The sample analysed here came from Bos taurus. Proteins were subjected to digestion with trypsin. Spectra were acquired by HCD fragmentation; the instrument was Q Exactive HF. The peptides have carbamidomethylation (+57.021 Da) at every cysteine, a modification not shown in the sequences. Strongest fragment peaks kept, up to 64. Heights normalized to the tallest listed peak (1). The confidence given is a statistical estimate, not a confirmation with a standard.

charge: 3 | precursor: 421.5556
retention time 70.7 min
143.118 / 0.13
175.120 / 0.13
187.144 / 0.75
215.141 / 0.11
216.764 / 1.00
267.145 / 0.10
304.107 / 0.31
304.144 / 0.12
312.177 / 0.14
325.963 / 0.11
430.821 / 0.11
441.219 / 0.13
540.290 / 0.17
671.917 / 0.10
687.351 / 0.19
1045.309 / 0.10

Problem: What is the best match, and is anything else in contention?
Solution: TLVDFFVEHR, 0.99

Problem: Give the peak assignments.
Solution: 175.120 (y1 +R); 312.177 (y2 +H); 441.219 (y3 +E); 540.290 (y4 +V); 687.351 (y5 +F); 215.141 (b2 +TL); 187.144 (a2)